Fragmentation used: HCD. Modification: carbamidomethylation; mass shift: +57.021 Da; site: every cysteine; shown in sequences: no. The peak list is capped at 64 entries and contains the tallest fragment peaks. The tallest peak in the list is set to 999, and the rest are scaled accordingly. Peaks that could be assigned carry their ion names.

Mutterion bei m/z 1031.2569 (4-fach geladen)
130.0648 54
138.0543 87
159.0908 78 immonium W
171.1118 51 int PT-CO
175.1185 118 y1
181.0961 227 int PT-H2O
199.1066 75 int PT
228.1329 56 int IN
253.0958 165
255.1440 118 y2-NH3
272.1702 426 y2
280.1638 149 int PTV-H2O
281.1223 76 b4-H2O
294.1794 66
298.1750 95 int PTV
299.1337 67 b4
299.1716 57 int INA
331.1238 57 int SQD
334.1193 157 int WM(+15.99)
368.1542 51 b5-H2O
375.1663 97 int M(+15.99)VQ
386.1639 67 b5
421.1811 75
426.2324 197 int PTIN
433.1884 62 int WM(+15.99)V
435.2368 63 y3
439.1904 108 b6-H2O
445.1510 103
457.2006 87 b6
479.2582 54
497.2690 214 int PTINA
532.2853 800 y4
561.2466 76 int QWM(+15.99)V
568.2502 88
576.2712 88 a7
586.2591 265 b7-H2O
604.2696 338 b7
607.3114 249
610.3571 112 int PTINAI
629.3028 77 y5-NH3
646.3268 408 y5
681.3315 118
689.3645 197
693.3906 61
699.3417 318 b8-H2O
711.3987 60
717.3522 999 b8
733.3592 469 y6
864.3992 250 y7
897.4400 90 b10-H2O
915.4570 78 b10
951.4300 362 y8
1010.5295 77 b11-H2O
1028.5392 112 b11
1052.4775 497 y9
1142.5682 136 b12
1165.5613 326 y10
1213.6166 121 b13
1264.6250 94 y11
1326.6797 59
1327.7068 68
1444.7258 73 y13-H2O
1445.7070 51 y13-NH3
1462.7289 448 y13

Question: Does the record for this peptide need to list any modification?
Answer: Yes. Modification(s): oxidation on M23.

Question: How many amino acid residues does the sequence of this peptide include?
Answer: Length: 38 residues.

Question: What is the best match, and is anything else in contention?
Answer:
1. PGSGSAFIPTINAITTSQDLQWM(+15.99)VQPTVITSMSNPYPR (confidence 0.98)

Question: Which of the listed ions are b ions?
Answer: b4, b5, b6, b7, b8, b10, b11, b12 and b13.

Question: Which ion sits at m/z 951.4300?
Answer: The ion observed at m/z 951.4300 is y8. It represents the last 8 residues (SMSNPYPR), charge 1+.

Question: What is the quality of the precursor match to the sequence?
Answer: The theoretical value, m/z 1031.2632, yields a relative error of -6.1 ppm.